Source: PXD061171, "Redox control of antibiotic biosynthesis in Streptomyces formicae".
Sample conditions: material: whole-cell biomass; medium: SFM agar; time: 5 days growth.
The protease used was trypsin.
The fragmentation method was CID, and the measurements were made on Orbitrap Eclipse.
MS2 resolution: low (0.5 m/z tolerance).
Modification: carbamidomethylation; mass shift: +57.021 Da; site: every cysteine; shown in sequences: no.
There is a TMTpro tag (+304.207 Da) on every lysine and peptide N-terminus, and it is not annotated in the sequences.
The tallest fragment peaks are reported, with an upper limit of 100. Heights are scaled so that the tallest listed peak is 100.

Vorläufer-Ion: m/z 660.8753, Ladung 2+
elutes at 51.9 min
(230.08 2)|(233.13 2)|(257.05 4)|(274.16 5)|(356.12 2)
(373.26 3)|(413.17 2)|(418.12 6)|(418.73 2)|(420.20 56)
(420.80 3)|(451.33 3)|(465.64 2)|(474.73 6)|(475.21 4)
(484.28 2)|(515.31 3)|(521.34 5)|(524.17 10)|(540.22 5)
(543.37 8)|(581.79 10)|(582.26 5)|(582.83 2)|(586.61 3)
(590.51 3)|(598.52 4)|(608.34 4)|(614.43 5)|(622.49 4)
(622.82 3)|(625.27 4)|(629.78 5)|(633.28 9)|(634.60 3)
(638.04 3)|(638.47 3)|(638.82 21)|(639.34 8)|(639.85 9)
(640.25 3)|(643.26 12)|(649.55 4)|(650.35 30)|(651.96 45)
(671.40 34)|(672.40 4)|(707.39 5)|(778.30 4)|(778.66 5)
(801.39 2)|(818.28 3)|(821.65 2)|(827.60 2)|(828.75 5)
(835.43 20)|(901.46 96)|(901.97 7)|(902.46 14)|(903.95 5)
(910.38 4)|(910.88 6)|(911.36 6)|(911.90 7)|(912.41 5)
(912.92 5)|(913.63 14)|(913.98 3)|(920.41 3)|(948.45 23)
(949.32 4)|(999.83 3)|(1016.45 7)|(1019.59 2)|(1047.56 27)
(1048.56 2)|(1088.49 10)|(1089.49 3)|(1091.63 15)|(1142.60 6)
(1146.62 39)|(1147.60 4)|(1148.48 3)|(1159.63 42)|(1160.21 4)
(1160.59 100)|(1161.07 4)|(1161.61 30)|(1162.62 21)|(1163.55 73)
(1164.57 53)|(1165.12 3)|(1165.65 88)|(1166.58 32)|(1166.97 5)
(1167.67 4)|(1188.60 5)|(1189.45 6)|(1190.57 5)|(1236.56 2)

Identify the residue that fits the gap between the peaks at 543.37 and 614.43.
The gap equals 71.06 and corresponds to alanine (A), which has a residue mass of 71.04.

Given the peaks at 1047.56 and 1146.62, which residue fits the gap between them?
A difference of 99.06 is observed; it matches valine (V), residue mass 99.07.

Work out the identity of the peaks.
y2 (274.16); y3 (373.26); y5 (543.37); y6 (614.43); y7 (671.40); y9 (901.46); b1 (420.20); b2 (521.34); b3 (650.35); b4 (707.39); b5 (778.30); b6 (835.43); b7 (948.45); b8 (1047.56); b9 (1146.62); b3-NH3 (633.28); a8 (1019.59); prec-H2O^2 (651.96); y7 13C (672.40); b7 13C (949.32); b8 13C (1048.56); b9 13C (1147.60)

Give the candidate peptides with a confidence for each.
  DTEGAGLVVR - 99%

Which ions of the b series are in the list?
b1, b2, b3, b4, b5, b6, b7, b8 and b9.

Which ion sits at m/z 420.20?
At m/z 420.20 the ion is b1, which denotes the first residue (D), charge 1+.

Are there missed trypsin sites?
Zero missed sites.